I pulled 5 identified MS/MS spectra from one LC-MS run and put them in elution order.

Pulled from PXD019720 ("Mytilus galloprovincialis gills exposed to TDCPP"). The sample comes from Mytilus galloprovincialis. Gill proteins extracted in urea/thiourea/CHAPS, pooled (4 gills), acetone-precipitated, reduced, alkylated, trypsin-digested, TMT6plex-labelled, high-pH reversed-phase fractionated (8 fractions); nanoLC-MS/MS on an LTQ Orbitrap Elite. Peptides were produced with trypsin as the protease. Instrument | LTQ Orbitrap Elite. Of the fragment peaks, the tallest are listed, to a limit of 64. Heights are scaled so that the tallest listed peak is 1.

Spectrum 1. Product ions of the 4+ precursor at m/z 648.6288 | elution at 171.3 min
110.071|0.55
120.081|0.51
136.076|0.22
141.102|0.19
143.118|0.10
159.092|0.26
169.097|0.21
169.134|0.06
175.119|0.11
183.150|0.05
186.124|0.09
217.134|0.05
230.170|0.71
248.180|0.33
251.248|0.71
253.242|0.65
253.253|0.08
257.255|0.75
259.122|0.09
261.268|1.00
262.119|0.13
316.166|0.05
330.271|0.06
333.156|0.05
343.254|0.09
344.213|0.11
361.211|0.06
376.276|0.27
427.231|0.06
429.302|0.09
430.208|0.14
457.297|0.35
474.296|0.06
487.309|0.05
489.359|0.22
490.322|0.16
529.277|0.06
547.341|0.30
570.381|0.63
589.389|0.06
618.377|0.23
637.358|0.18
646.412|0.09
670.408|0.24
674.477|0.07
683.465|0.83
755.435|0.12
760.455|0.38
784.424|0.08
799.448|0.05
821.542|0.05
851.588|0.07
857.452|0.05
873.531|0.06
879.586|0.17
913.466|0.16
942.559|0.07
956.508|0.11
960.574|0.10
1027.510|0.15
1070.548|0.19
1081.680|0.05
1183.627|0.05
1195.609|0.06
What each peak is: 376.28 (y1 +K[TMT6plex]), 490.32 (y2 +N), 547.34 (y3 +G), 618.38 (y4 +A), 755.44 (y5 +H), 956.51 (y8 +GGS), 1070.55 (y9 +N), 1183.63 (y10 +I), 344.21 (b1 +[TMT6plex]-N), 457.30 (b2 +L), 570.38 (b3 +I), 683.47 (b4 +L), 879.59 (b6 +PV), 429.30 (a2), 851.59 (a6), 316.17 (int. PAF), 333.16 (int. AFN), 430.21 (int. PAFN), 529.28 (int. PAFNV), 110.07 (imm H), 120.08 (imm F), 230.17 (cleaved tag)
Leading candidate: [TMT6plex]-NLILPVPAFNVINGGSHAGNK[TMT6plex] selected as M+1
Probability correct: 99%
Other contenders: none in contention
Mods: a TMT 6/10/11-plex tag on the N-terminus and a TMT 6/10/11-plex tag on K21
Molecular formula: C112[13C]8H194N30[15N]2O31
Residues the ladder does not order: P5-V6, P7-V11, G14-S16

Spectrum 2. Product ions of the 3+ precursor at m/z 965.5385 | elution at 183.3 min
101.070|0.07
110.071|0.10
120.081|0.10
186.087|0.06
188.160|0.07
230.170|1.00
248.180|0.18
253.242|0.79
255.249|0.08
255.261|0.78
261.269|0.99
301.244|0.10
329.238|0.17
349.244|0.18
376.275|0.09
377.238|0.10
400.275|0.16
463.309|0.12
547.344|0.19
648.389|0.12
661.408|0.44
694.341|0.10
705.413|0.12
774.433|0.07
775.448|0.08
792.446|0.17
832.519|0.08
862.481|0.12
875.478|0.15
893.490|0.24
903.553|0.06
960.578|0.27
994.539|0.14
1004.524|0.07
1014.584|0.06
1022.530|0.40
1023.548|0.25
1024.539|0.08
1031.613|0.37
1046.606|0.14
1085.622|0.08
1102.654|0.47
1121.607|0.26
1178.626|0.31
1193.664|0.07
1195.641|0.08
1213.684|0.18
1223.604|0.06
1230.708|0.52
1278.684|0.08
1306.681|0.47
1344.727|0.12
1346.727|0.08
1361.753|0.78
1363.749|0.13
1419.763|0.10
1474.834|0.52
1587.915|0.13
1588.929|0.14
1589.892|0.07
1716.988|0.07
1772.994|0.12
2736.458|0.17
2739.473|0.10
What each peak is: 832.52 (y5), 903.55 (y6 +A), 960.58 (y7 +G), 1031.61 (y8 +A), 1102.65 (y9 +A), 1230.71 (y10 +Q), 1361.75 (y11 +M), 1474.83 (y12 +I), 1587.92 (y13 +I), 1772.99 (y15 +GQ), 329.24 (b1 +[TMT6plex]-V), 400.28 (b2 +A), 547.34 (b3 +F), 648.39 (b4 +T), 705.41 (b5 +G), 792.45 (b6 +S), 893.49 (b7 +T), 1022.53 (b8 +E), 1121.61 (b9 +V), 1178.63 (b10 +G), 1306.68 (b11 +Q), 1419.76 (b12 +I), 1014.58 (y8-17), 1085.62 (y9-17), 1213.68 (y10-17), 1344.73 (y11-17), 774.43 (b6-18), 875.48 (b7-18), 1004.52 (b8-18), 301.24 (a1), 994.54 (a8), 1278.68 (a11), 186.09 (int. GQ), 101.07 (imm Q), 120.08 (imm F), 230.17 (cleaved tag), 1588.93 (y13 13C)
Leading candidate: [TMT6plex]-VAFTGSTEVGQIIMQAAGASNVK[TMT6plex]R selected as M+1
Probability correct: 99%
Other contenders: none in contention
Mods: a TMT 6/10/11-plex tag on the N-terminus and a TMT 6/10/11-plex tag on K23
Molecular formula: C120[13C]8H215N33[15N]2O38S
Residues the ladder does not order: S20-R24

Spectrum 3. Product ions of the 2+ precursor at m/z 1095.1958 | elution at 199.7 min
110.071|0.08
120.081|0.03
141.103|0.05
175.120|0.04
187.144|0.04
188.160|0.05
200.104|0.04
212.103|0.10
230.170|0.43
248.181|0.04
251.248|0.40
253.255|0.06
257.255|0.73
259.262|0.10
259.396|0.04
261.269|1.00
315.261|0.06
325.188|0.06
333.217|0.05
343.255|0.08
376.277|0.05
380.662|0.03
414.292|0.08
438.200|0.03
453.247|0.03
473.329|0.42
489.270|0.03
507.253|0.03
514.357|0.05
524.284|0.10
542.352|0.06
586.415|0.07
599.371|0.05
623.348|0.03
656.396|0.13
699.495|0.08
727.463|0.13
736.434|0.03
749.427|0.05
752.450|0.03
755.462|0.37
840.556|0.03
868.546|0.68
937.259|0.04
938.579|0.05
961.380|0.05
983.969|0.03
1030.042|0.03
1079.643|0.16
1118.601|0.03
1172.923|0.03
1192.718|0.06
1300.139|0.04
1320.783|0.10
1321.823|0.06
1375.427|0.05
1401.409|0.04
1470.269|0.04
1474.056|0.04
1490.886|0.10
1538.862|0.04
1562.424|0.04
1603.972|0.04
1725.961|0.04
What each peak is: 376.28 (y1 +K[TMT6plex]), 473.33 (y2 +P), 586.42 (y3 +L), 699.50 (y4 +L), 343.26 (b1 +[TMT6plex]-I), 414.29 (b2 +A), 542.35 (b3 +Q), 599.37 (b4 +G), 656.40 (b5 +G), 755.46 (b6 +V), 868.55 (b7 +L), 1079.64 (b9 +PN), 1192.72 (b10 +I), 1320.78 (b11 +Q), 1490.89 (b13 +AV), 1603.97 (b14 +L), 315.26 (a1), 514.36 (a3), 727.46 (a6), 840.56 (a7), 325.19 (int. LPN), 453.25 (int. PNIQ), 524.28 (int. PNIQA), 623.35 (int. PNIQAV), 230.17 (cleaved tag)
Leading candidate: [TMT6plex]-IAQGGVLPNIQAVLLPK[TMT6plex]
Probability correct: 99%
Other contenders: none in contention
Mods: a TMT 6/10/11-plex tag on the N-terminus and a TMT 6/10/11-plex tag on K17
Molecular formula: C96[13C]8H179N23[15N]2O25
Residues the ladder does not order: P8-N9, A12-V13

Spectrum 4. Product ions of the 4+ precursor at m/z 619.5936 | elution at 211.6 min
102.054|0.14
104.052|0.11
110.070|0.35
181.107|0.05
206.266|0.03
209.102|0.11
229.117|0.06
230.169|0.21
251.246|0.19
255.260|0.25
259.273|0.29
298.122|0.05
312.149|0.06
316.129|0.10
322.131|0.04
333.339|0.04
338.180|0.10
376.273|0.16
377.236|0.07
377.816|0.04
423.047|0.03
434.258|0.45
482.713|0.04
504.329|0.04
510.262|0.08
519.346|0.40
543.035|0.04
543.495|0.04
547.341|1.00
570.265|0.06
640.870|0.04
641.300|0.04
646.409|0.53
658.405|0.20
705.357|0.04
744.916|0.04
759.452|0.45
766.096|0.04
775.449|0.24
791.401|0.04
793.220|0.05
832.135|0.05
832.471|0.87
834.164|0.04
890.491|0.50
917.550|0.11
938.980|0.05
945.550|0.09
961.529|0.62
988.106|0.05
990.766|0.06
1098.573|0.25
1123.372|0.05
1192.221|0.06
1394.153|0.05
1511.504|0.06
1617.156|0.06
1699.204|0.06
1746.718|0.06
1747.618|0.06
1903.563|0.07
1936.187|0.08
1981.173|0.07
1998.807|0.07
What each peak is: 376.27 (y1 +K[TMT6plex]), 504.33 (y2 +Q), 658.41 (y4 +AT[Dehydrated]), 759.45 (y5 +T), 890.49 (y6 +M), 961.53 (y7 +A), 377.24 (b1 +[TMT6plex]-F), 434.26 (b2 +G), 547.34 (b3 +I), 646.41 (b4 +V), 775.45 (b5 +E), 832.47 (b6 +G), 945.55 (b7 +L), 519.35 (a3), 181.11 (int. HA-28), 209.10 (int. HA), 229.12 (int. VE), 338.18 (int. TVH), 102.05 (imm E), 104.05 (imm M), 110.07 (imm H), 230.17 (cleaved tag)
Leading candidate: [TMT6plex]-FGIVEGLMTTVHAMTAT[Dehydrated]QK[TMT6plex]
Probability correct: 85%
Other contenders: none in contention
Mods: a TMT 6/10/11-plex tag on the N-terminus, dehydration on T17 and a TMT 6/10/11-plex tag on K19
Molecular formula: C105[13C]8H185N25[15N]2O30S2
Residues the ladder does not order: M8-H12, A16-T17

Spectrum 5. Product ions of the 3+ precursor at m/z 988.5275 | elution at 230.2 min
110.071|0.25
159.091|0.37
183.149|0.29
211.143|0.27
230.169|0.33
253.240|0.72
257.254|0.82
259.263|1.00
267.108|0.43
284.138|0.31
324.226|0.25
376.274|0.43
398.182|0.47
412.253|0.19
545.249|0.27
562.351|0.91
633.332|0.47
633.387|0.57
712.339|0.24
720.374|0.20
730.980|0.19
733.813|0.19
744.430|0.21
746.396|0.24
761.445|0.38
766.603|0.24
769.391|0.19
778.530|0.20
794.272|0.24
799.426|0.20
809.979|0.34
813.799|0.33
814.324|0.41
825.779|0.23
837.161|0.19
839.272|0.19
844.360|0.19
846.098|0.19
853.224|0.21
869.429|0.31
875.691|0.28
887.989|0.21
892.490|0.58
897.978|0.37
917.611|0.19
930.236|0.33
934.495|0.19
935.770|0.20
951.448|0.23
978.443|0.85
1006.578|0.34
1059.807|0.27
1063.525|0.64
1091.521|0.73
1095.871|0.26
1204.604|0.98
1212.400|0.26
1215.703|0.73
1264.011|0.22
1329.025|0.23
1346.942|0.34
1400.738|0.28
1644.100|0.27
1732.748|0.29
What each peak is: 376.27 (y1 +K[TMT6plex]), 562.35 (y2 +W), 633.39 (y3 +A), 761.45 (y4 +Q), 892.49 (y5 +M), 1215.70 (y8 +PLL), 267.11 (b2 +HE), 633.33 (b6), 978.44 (b9 +C[Carbamidomethyl]GQ), 1091.52 (b10 +I), 1204.60 (b11 +I), 1063.53 (a10), 324.23 (int. IIP), 398.18 (int. PWN), 412.25 (int. GQII), 545.25 (int. PWNF), 110.07 (imm H), 159.09 (imm W), 230.17 (cleaved tag)
Leading candidate: HEPVGIC[Carbamidomethyl]GQIIPWNFPLLMQAWK[TMT6plex]
Probability correct: 99%
Other contenders: none in contention
Mods: carbamidomethylation on C7 and a TMT 6/10/11-plex tag on K23
Molecular formula: C137[13C]4H212N33[15N]O32S2
Residues the ladder does not order: H1-E2, P3-I6, C7-Q9, P12-F15, P16-L18